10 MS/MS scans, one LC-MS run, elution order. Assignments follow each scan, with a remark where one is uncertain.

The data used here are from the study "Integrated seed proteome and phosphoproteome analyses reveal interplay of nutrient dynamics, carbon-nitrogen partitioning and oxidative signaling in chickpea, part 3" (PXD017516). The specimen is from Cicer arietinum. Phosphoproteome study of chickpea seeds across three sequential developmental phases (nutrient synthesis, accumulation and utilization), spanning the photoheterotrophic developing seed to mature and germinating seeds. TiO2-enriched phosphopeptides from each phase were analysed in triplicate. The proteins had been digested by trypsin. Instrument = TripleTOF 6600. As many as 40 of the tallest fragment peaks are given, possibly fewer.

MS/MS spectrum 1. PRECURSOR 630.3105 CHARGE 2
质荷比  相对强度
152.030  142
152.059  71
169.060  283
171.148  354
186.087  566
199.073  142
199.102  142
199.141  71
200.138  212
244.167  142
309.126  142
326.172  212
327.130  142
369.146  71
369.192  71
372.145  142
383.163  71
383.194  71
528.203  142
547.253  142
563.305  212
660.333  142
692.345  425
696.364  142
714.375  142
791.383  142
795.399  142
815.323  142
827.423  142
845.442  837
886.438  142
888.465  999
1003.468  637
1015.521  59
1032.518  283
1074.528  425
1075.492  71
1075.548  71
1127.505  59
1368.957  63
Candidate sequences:
1) GQADPVETDSLK: 80%
Neutral mass: 1258.606 Da
Marked peaks:
b2-17	169.060
b2	186.087
int. PVE	326.172
int. ADPV	383.194
y5	563.305
y6	692.345
y8	888.465
y10	1074.528

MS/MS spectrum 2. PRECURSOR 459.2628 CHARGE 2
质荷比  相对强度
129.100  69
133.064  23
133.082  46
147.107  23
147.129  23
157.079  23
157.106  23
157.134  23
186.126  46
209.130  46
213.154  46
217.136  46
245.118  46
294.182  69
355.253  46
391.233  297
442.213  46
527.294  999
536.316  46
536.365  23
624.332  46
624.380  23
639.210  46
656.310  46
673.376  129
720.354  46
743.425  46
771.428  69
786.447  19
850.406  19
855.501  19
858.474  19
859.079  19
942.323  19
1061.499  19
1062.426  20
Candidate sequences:
1) RVVGDPFK: 50%
Neutral mass: 916.511 Da
Marked peaks:
y4-17^2	245.118
y2	294.182
y3	391.233
b5	527.294
a7	743.425
b7	771.428

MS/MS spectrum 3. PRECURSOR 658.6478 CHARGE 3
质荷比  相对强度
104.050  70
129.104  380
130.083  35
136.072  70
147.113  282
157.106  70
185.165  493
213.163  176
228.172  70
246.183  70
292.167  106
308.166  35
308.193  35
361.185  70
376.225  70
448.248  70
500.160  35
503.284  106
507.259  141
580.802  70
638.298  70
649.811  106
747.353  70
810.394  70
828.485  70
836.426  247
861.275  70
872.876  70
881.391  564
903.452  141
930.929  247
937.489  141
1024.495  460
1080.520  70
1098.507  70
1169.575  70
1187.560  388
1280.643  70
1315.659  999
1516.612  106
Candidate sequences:
1) IVNENEDEKGVEDAADVK: 99%
Bonds covered: 9 of 17; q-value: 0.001; Species: Cicer arietinum; Neutral mass: 1972.922 Da
Marked peaks:
y1-18	129.104
y1	147.113
a2	185.165
b2	213.163
y2-18	228.172
y2	246.183
y5	503.284
y10-18^2	507.259
y11^2	580.802
y12^2	638.298
y7	747.353
y16-17^2	872.876
y16^2	881.391
y9	903.452
y17^2	930.929

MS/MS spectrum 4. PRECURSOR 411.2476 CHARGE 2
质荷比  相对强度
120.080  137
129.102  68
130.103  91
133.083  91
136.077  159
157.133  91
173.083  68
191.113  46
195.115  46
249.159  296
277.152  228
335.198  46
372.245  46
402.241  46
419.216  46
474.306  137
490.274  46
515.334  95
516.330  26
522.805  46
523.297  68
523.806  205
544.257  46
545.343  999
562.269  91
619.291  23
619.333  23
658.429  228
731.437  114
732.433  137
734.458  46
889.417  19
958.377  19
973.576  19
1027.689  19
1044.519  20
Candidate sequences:
1) YLASVIR: 40%
Neutral mass: 820.481 Da
Marked peaks:
Imm-Y	136.077
a2	249.159
b2	277.152
precursor-18^2	402.241
y4	474.306
y5	545.343
y6	658.429

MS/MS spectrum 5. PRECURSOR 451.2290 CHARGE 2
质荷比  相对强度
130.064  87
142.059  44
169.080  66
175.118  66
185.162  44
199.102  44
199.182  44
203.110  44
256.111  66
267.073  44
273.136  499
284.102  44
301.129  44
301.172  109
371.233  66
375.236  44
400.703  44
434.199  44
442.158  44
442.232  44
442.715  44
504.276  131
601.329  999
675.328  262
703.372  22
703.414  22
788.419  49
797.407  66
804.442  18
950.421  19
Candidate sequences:
1) NWPEISR: 50%
2) WNPLESR: 20%
The evidence is split between these peptides.
Neutral mass: 900.443 Da
Marked peaks (top candidate):
y1	175.118
a2	273.136
b2-17	284.102
b2	301.129
y5^2	301.172
y3	375.236
precursor-18^2	442.232
precursor-17^2	442.715
y4	504.276
y5	601.329

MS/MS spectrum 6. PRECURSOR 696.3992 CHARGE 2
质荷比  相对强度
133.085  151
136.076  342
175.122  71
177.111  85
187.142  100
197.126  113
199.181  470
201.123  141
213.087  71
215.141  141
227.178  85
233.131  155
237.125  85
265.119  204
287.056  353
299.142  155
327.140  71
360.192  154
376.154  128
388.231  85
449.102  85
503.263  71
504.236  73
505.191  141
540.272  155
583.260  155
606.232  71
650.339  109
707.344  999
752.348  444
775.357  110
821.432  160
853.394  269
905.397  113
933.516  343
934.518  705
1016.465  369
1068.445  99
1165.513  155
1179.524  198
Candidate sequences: unidentified
Neutral mass: 1390.784 Da

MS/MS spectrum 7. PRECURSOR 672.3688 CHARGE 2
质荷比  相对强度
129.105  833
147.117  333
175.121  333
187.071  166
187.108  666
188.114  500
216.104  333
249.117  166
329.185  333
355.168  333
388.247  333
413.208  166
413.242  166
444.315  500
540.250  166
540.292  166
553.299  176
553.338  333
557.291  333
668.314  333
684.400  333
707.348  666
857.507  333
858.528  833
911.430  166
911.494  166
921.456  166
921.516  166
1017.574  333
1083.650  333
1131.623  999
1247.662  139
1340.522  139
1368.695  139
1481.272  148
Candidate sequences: unassigned
Neutral mass: 1342.723 Da

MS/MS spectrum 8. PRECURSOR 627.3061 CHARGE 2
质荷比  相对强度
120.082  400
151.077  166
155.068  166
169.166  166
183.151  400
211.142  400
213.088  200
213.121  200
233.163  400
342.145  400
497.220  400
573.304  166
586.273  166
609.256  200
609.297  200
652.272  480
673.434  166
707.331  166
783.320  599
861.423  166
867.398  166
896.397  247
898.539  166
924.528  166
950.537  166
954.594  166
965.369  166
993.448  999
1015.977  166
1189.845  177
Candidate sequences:
1) FLPLMDMSGSR: 90%
Bonds covered: 3 of 10; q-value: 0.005; Species: Cicer arietinum; Neutral mass: 1252.598 Da
Marked peaks:
Imm-F	120.082
int. LP-28	183.151
int. LP	211.142
a2	233.163
y6	652.272
y8	896.397
y9	993.448

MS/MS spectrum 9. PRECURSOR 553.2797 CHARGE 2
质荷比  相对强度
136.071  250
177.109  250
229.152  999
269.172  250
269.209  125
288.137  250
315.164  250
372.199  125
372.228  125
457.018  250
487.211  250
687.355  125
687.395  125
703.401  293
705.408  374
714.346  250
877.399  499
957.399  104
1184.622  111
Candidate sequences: unassigned
Neutral mass: 1104.545 Da

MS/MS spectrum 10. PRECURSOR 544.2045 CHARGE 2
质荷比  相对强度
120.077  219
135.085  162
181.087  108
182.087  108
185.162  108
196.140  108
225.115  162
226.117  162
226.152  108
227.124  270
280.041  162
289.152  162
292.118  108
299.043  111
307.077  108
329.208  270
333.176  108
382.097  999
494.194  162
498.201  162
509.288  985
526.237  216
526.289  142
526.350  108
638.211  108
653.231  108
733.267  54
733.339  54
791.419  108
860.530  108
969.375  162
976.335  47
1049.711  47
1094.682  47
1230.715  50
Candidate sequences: no reliable match
Neutral mass: 1086.394 Da